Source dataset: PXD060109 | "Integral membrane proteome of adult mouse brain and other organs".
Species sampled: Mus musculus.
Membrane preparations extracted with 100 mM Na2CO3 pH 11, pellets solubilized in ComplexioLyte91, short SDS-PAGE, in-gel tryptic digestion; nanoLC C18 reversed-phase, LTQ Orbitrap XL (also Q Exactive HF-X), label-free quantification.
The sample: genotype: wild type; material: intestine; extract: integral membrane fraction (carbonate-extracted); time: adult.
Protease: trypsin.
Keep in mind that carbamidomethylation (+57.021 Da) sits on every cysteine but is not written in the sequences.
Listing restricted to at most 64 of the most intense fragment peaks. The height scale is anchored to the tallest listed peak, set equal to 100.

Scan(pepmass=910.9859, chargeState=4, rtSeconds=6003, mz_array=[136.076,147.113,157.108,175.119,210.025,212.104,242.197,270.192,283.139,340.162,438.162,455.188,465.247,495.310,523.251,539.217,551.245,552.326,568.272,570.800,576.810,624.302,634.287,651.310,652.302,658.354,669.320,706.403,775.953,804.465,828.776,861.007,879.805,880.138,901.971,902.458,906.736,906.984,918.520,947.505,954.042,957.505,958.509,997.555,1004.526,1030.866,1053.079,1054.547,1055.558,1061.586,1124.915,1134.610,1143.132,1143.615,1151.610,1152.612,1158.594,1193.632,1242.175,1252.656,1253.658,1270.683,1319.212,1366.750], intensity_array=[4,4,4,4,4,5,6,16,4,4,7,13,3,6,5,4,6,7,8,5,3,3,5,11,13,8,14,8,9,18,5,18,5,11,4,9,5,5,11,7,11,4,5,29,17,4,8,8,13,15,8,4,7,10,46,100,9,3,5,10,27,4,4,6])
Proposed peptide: RIPGAGPGPGSGPGPTYQSADLGPTLLTRPGQPTLTR
Conf.: firm
Molecular formula: C159H258N48O50
Error: +0.6 ppm
Explained intensity: 43%
Cleavages seen: 18 of 36
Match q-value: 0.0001
Protein match: Peroxisomal membrane protein PEX13 (Pex13, Q9D0K1)
Organism: Mus musculus
Precursor neutral mass: 3639.914 Da
Residues whose order the peaks leave open: R1-I2, P3-A5, P7-G8, P9-S11, P24-T36
Peak labels: 997.555 (y19²⁺), 861.007 (y16²⁺), 804.465 (y15²⁺), 1004.526 (b12), 270.192 (b2), 1061.586 (y20²⁺), 880.138 (y25³⁺ iso1), 954.042 (y18²⁺), 918.520 (y17²⁺), 775.953 (y14²⁺), 1158.594 (b14), 1053.079 (y20-NH3²⁺), 706.403 (b8), 552.326 (b6), 1143.132 (y21²⁺), 947.505 (b11), 242.197 (a2), 495.310 (b5), 212.104 (internal GPG), 1242.175 (y23²⁺), 906.984 (p-NH3⁴⁺ iso1), 570.800 (b14-H2O²⁺), 906.736 (p-NH3⁴⁺), 879.805 (y25³⁺), 283.139 (internal PGQ), 1319.212 (y25²⁺), 136.076 (immonium Y), 175.119 (y1), 1134.610 (y21-NH3²⁺), 1270.683 (y24²⁺), 157.108 (y1-H2O), 465.247 (b11-H2O²⁺), 1193.632 (y22²⁺)
Likely co-fragmented peptide: DGPNALTPPPTTPEWVK, charge 2, m/z 910.47; its peaks: 147.113 (y1), 455.188 (b5), 568.272 (b6), 658.354 (y5), 669.320 (b7), 957.505 (y8), 1151.610 (y10), 1252.656 (y11)